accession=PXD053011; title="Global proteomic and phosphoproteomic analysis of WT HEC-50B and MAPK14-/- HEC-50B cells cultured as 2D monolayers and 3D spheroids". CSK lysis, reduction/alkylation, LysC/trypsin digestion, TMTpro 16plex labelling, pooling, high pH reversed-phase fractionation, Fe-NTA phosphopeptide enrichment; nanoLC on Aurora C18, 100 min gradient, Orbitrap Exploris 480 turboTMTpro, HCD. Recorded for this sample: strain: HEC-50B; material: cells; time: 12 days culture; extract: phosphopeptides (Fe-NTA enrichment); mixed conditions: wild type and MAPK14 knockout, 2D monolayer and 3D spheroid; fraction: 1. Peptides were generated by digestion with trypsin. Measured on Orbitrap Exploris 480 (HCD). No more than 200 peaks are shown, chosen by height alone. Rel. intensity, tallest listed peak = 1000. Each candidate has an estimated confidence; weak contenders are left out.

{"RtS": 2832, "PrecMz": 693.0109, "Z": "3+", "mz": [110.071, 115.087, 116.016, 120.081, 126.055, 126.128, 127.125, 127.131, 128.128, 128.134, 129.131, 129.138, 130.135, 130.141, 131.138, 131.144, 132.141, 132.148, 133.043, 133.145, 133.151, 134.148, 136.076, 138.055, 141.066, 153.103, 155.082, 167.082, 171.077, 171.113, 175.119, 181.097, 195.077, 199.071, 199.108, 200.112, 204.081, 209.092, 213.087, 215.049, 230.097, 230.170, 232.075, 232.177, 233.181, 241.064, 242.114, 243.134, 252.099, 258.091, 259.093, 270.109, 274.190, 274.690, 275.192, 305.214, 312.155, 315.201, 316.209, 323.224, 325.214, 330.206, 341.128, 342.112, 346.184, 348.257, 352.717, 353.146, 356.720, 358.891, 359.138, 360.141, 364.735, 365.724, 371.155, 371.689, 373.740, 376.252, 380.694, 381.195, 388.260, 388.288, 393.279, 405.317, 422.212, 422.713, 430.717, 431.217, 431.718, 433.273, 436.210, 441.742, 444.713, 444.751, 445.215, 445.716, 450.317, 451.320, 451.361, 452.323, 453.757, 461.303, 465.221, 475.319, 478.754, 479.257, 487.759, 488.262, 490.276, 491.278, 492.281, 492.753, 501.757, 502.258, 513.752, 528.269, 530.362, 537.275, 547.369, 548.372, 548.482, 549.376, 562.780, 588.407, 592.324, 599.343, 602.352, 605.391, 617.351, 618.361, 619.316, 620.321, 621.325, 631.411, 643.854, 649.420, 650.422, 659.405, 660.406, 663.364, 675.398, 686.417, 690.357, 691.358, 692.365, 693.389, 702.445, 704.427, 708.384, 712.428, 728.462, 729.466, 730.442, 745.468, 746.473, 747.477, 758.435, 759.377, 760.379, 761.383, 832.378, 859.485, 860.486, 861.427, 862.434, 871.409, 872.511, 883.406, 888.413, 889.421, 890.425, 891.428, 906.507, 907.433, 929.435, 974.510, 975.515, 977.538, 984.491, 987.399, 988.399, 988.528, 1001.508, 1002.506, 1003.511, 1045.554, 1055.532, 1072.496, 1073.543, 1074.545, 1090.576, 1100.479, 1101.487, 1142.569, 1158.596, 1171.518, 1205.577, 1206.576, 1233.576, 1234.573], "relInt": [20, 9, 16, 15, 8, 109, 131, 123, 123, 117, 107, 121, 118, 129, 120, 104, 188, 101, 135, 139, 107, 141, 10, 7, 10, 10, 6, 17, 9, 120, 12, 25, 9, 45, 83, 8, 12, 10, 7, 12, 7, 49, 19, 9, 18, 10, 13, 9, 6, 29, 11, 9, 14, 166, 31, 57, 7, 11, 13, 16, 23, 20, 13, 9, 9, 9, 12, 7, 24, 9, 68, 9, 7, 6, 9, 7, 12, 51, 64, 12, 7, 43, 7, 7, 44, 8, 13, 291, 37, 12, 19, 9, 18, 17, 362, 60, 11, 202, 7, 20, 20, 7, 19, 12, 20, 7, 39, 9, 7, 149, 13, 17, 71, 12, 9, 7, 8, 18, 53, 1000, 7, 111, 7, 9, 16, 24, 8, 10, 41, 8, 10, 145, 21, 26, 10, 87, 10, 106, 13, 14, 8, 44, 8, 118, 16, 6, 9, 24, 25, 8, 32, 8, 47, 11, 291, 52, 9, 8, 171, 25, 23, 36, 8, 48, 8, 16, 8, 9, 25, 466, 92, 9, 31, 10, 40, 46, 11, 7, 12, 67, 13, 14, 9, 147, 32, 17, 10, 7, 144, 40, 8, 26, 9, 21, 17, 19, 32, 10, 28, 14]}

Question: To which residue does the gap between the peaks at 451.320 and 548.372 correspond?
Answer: Observed 97.052, residue mass 97.053, matched to proline (P).

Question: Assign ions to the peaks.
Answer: 548.372 = y2; 889.421 = b6-H3PO4; 746.473 = y4; 451.320 = y1; 132.141 = tag reporter; 760.379 = b5-H3PO4; 274.690 = y2(2+); 491.278 = b2; 1002.506 = b7-H3PO4; 620.321 = b3; 1073.543 = b8-H3PO4; 134.148 = tag reporter; 133.145 = tag reporter; 133.043 = C(cam) immonium; 127.125 = tag reporter; 130.141 = tag reporter; 127.131 = tag reporter; 128.128 = tag reporter; 129.138 = tag reporter; 171.113 = internal PT-CO; 131.138 = tag reporter; 130.135 = tag reporter; 691.358 = b4; 128.134 = tag reporter; 549.376 = y2 13C; 126.128 = tag reporter; 133.151 = tag reporter; 129.131 = tag reporter; 131.144 = tag reporter; 132.148 = tag reporter; 890.425 = b6-H3PO4 13C; 649.420 = y3; 199.108 = internal PT; 359.138 = internal C[+57.0215]PT; 987.399 = b6; 305.214 = whole tag; 747.477 = y4 13C; 376.252 = b1; 1074.545 = b8-H3PO4 13C; 728.462 = y4-H2O; 1003.511 = b7-H3PO4 13C; 275.192 = y2(2+) 13C; 906.507 = y5; 258.091 = internal C[+57.0215]P; 1233.576 = b9-H3PO4; 631.411 = y3-H2O; 1100.479 = b7; 761.383 = b5-H3PO4 13C; 181.097 = internal PT-H2O; 325.214 = y3(2+); 621.325 = b3 13C; 452.323 = y1 13C; 453.757 = y5(2+); 232.075 = internal AC[+57.0215]; 1171.518 = b8; 444.751 = y5-H2O(2+); 692.365 = b4 13C; 592.324 = a3; 1234.573 = b9-H3PO4 13C; 663.364 = a4; 492.281 = b2 13C; 316.209 = y3-H2O(2+); 341.128 = internal C[+57.0215]PT-H2O; 988.399 = b6 13C; 204.081 = internal AC[+57.0215]-CO; 373.740 = y4(2+); 259.093 = internal C[+57.0215]P 13C; 650.422 = y3 13C; 891.428 = b6-H3PO4 13C2; 348.257 = a1; 243.134 = internal EL; 360.141 = internal C[+57.0215]PT 13C; 1101.487 = b7 13C; 530.362 = y2-H2O; 200.112 = internal PT 13C; 729.466 = y4-H2O 13C; 230.097 = internal C[+57.0215]P-CO; 364.735 = y4-H2O(2+); 977.538 = y6

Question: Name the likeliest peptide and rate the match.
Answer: [+304.2071]-ADEAS[+79.9663]ELAC[+57.0215]PTPK[+304.2071]
Estimated probability: 0.99